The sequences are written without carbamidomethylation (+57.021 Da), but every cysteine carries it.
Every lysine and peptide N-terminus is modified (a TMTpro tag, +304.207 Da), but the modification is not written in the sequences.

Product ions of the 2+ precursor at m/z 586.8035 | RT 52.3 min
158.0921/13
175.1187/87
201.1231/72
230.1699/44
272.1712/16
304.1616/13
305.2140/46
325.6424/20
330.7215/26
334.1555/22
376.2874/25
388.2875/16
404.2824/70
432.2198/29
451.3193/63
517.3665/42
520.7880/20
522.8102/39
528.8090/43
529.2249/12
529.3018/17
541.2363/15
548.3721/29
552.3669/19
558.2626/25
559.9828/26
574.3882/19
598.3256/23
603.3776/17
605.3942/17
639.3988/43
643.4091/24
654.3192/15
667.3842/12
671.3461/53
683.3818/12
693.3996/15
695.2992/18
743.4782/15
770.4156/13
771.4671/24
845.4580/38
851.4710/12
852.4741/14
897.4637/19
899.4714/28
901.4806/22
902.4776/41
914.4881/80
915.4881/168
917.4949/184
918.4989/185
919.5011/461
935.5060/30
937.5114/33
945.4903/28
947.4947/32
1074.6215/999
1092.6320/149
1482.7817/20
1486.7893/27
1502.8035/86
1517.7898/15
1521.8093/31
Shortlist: {"VLGS[+79.9663]QER": "90%"}
Error: +0.1 ppm
Matched intensity: 12%
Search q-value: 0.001
Protein: 182 kDa tankyrase-1-binding protein (Tnks1bp1, P58871)
Position in protein: 962-968
Taxon: Mus musculus
Observed mass: 1171.592 Da
Order taken from the database: none
Identified fragments: 175.12 y1+ | 404.28 b1+ | 671.35 y6-H3PO4+ | 305.21 tag ion | 517.37 b2+ | 432.22 y3+ | 558.26 y5-H3PO4+ | 376.29 a1+ | 771.47 b5-H3PO4+ | 643.41 b4-H3PO4+ | 574.39 b3+ | 158.09 y1-NH3+ | 304.16 y2+

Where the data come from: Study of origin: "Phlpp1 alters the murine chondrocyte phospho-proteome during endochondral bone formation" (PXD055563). Organism: Mus musculus. The digest was prepared with trypsin. Measured on Orbitrap Fusion Lumos.